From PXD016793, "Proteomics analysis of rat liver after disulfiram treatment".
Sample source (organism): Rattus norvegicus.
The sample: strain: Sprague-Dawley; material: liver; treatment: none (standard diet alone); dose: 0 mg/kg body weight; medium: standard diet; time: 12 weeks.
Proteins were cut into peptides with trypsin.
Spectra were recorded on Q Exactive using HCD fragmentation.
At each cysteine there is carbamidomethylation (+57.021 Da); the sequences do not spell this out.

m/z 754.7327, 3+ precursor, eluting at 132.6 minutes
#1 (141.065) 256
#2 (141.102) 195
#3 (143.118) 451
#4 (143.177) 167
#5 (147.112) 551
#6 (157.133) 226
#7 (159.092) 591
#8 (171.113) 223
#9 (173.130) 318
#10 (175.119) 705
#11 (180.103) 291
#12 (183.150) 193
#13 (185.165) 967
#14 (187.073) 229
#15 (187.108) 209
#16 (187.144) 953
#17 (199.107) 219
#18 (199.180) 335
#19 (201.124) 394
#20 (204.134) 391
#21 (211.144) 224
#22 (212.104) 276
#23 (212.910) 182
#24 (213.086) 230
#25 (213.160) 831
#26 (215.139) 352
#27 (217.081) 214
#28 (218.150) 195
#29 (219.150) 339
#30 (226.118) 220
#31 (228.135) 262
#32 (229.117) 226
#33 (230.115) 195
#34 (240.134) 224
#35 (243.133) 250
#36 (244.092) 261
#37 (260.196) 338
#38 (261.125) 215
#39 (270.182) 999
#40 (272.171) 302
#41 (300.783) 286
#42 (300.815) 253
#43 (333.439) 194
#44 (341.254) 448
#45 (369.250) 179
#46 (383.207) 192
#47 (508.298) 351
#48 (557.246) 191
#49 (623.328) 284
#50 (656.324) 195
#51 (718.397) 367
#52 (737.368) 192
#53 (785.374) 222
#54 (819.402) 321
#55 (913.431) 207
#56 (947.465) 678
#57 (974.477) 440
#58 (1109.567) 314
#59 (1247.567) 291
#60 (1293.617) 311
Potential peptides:
#1 IVGVPSEKDLDEMLLDHVPR (90%)
PTMs: none | Molecular formula: C99H164N26O32S | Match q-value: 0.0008 | From protein: ATP binding cassette subfamily A member 6 (Abca6, M0R890) | Protein positions: 105-124 | Neutral mass: 2261.176 Da | Residues whose order the peaks leave open: I1-V2, P5-D11, E12-L15, H17-V18
Fragment ions: 270.182 [b3] | 185.165 [a2] | 213.160 [b2] | 175.119 [y1] | 947.465 [y16²⁺] | 341.254 [a4] | 718.397 [y6-H2O] | 508.298 [y4] | 1109.567 [y9] | 272.171 [y2] | 623.328 [y5] | 369.250 [b4]